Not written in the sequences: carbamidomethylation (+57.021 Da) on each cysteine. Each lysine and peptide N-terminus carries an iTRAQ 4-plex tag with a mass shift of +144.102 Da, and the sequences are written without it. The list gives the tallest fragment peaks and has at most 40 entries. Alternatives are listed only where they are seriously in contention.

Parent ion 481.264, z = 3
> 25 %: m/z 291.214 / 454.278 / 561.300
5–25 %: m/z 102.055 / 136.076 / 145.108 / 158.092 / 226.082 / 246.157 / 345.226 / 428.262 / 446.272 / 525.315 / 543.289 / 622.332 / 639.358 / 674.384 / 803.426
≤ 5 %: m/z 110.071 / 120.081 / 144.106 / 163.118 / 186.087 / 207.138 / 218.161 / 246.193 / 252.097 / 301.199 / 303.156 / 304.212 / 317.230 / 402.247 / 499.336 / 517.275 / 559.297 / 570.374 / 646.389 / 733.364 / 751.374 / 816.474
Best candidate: TVTDLENAYK
Match probability: 0.99
Formula: C58[13C]6H104N14[15N]2O21; Calculated mass: 1440.7704 Da; Intensity explained: 85%; Backbone bonds with an ion: 9 of 9; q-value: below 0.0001; Protein match: Beta-hexosaminidase subunit beta (Hexb, P20060); Location: 497-506; Organism: Mus musculus; Stretches of unproven order: none
Ion assignments:
102.055: Imm-E
136.076: Imm-Y
145.108: intact tag
158.092: internal-NA-CO
186.087: internal-NA
218.161: a1
246.157: b1
291.214: y1
317.230: a2
345.226: b2
428.262: b3-H2O
446.272: b3
454.278: y2
525.315: y3
543.289: b4-H2O
561.300: b4
622.332: y4-NH3
639.358: y4
646.389: a5
674.384: b5
751.374: y5-NH3
803.426: b6

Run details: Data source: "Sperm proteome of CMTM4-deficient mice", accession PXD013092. This sample is of Mus musculus origin. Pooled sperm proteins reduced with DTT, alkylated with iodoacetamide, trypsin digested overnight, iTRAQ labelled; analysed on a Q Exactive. Experimental condition: material: sperm; itraq mix: Cmtm4 knockout and wild type. The protein sample was treated with trypsin for digestion. The measurements were made on Q Exactive.